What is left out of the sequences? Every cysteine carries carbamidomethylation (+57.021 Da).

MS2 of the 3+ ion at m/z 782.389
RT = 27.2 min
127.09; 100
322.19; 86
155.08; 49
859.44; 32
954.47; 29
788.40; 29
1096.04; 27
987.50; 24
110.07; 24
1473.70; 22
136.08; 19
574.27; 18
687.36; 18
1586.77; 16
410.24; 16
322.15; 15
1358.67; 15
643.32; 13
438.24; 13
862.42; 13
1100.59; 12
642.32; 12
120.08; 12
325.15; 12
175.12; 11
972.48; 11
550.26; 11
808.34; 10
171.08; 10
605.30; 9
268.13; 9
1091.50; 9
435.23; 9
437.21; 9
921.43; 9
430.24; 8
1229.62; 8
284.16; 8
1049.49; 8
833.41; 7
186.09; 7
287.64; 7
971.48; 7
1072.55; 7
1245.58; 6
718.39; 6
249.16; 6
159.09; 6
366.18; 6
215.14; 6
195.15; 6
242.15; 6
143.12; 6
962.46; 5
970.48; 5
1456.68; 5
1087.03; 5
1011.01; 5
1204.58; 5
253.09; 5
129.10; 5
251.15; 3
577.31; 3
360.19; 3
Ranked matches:
1. GPP[Oxidation]GLP[Oxidation]AHLDEELQATLHDFR (75%)
2. something else (25%)
Observed mass: 2344.145 Da
Assignments: 175.12 = y(1), 322.19 = y(2), 437.21 = y(3), 574.27 = y(4), 287.64 = y(4) 2+, 687.36 = y(5), 788.40 = y(6), 859.44 = y(7), 1100.59 = y(9), 1229.62 = y(10), 1473.70 = y(12), 1586.77 = y(13), 862.42 = y(14) 2+, 954.47 = y(16) 2+, 1011.01 = y(17) 2+, 1096.04 = y(19) 2+, 155.08 = b(2), 268.13 = b(3), 325.15 = b(4), 438.24 = b(5), 1245.58 = b(12), 970.48 = y(8)-NH3, 1456.68 = y(12)-NH3, 127.09 = a(2), 410.24 = a(5), 171.08 = int P[Oxidation]G, 215.14 = int TL, 242.15 = int LQ, 251.15 = int HL, 253.09 = int HD, 284.16 = int P[Oxidation]GL, 322.15 = int P[Oxidation]AH, 366.18 = int HLD, 435.23 = int LP[Oxidation]AH, 550.26 = int P[Oxidation]AHLD, 605.30 = int P[Oxidation]GLP[Oxidation]AH, 110.07 = imm. H, 120.08 = imm. F

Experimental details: Origin (species): Homo sapiens. Sample details: material: sputum. Cleavage enzyme: trypsin. For these measurements the instrument was Q Exactive HF.